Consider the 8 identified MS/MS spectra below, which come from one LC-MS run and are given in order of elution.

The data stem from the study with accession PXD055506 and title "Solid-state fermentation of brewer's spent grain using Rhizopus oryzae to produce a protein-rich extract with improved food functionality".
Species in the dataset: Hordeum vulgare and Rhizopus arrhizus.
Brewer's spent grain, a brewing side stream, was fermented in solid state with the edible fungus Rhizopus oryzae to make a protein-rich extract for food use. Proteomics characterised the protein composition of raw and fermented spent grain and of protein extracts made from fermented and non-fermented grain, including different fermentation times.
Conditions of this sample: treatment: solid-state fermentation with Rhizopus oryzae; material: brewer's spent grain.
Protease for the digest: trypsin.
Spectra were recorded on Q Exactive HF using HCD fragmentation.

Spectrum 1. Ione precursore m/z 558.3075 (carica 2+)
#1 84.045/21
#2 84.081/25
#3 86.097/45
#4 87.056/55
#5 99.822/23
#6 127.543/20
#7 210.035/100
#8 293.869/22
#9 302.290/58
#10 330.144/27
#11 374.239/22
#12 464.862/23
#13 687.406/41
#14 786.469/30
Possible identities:
  GSNAVALEVGAK: 90%
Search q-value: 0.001
Residues whose order the peaks leave open: G1-A4, A6-E8, V9-K12
Peak annotations: 84.045 -> imm. E-H2O, 84.081 -> imm. K-NH3, 86.097 -> imm. L/I, 87.056 -> imm. N, 330.144 -> b4, 374.239 -> y4, 687.406 -> y7, 786.469 -> y8

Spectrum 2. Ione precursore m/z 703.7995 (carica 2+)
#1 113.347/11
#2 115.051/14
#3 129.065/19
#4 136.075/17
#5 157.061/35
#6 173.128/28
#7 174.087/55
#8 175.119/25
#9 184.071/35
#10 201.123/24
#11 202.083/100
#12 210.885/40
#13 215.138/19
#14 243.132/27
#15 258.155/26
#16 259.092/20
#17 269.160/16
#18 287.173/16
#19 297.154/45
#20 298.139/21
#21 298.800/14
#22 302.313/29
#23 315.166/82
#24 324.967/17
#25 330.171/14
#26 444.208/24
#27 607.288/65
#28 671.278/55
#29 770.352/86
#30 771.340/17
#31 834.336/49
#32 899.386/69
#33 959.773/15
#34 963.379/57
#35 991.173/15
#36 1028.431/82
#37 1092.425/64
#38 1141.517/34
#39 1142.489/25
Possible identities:
  NSLEEYGYEM[Oxidation]R: 99%
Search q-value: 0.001
Residues whose order the peaks leave open: N1-S2, G7-M10
Peak annotations: 136.075 -> imm. Y, 173.128 -> int(SL-CO), 174.087 -> a2, 175.119 -> y1, 184.071 -> b2-H2O, 201.123 -> int(SL), 202.083 -> b2, 215.138 -> int(LE-CO), 243.132 -> int(LE), 258.155 -> y2-CH4SO, 259.092 -> int(EE), 287.173 -> a3, 297.154 -> b3-H2O, 298.139 -> b3-NH3, 315.166 -> b3, 444.208 -> b4, 671.278 -> y5, 834.336 -> y6, 899.386 -> y7-CH4SO, 963.379 -> y7, 1028.431 -> y8-CH4SO, 1092.425 -> y8, 1141.517 -> y9-CH4SO

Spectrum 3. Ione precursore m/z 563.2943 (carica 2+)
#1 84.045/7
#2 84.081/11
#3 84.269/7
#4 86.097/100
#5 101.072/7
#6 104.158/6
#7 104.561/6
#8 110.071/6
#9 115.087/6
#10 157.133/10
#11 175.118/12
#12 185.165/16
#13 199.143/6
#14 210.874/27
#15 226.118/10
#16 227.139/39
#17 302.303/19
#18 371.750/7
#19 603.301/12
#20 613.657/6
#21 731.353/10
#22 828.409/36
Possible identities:
  [Acetyl]-ALAPQFSGHR: 99%
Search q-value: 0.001
Residues whose order the peaks leave open: A1-L2, F6-H9
Peak annotations: 84.045 -> imm. Q-NH3, 86.097 -> imm. L/I, 101.072 -> imm. Q, 110.071 -> imm. H, 175.118 -> y1, 199.143 -> a2, 226.118 -> int(PQ), 227.139 -> b2, 603.301 -> y5, 731.353 -> y6, 828.409 -> y7

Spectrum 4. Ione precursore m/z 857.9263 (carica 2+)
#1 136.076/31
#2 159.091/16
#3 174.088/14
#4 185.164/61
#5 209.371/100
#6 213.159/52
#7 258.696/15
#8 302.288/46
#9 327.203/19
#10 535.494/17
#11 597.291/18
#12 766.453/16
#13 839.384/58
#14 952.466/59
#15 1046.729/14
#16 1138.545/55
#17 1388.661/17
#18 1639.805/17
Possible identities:
  VLNSYWINQDATYK: 90%
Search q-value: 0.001
Residues whose order the peaks leave open: V1-L2, S4-Y5, N8-Q9, D10-K14
Peak annotations: 136.076 -> imm. Y, 159.091 -> imm. W, 185.164 -> a2, 213.159 -> b2, 327.203 -> b3, 597.291 -> y5, 839.384 -> y7, 952.466 -> y8, 1138.545 -> y9, 1388.661 -> y11

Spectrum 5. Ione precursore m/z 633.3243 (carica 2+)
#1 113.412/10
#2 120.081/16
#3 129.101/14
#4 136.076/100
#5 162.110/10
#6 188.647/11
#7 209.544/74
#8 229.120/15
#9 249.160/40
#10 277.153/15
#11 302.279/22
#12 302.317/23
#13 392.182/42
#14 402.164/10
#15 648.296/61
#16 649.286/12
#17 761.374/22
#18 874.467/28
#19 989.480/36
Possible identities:
  YLDLLGEETGR: 90%
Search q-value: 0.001
Residues whose order the peaks leave open: Y1-L2, G6-R11
Peak annotations: 136.076 -> imm. Y, 249.160 -> a2, 277.153 -> b2, 392.182 -> b3, 648.296 -> y6, 761.374 -> y7, 874.467 -> y8, 989.480 -> y9

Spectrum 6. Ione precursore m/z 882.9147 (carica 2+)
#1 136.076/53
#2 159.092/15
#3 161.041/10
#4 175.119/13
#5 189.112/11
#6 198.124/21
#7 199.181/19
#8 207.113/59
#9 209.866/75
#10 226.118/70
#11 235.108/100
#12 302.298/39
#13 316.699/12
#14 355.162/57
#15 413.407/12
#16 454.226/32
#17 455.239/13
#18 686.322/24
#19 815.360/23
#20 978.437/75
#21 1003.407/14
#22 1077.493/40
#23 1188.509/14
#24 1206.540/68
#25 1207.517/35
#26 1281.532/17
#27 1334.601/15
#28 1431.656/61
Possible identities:
  YAVPQEVYEYYNAR: 99%
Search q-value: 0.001
Residues whose order the peaks leave open: Y1-A2, Y10-A13
Peak annotations: 136.076 -> imm. Y, 175.119 -> y1, 198.124 -> int(PQ-CO), 207.113 -> a2, 226.118 -> int(PQ), 235.108 -> b2, 355.162 -> int(PQE), 454.226 -> int(VPQE), 686.322 -> y5, 815.360 -> y6, 978.437 -> y7, 1077.493 -> y8, 1206.540 -> y9, 1334.601 -> y10, 1431.656 -> y11

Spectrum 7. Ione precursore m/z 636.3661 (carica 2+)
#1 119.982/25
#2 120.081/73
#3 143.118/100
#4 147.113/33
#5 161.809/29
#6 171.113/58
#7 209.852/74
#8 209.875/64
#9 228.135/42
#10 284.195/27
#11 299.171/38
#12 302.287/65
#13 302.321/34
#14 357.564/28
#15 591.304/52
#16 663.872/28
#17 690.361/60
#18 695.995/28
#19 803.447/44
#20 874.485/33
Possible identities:
  GLLNAIVIDESK: 99%
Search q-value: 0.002
Residues whose order the peaks leave open: G1-L2, I8-S11
Peak annotations: 143.118 -> a2, 147.113 -> y1, 171.113 -> b2, 228.135 -> int(LN), 284.195 -> b3, 299.171 -> int(LNA), 591.304 -> y5, 690.361 -> y6, 803.447 -> y7, 874.485 -> y8

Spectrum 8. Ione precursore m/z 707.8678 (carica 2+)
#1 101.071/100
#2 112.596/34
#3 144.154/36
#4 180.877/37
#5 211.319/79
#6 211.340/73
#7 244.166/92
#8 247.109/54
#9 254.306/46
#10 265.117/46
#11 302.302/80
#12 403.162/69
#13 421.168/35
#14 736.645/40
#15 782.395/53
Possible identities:
  EYQIVDYFLPK: 90%
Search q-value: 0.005
Residues whose order the peaks leave open: E1-Q3, I4-V5, D6-L9, P10-K11
Peak annotations: 101.071 -> imm. Q, 244.166 -> y2, 265.117 -> a2, 403.162 -> b3-H2O, 421.168 -> b3, 782.395 -> y6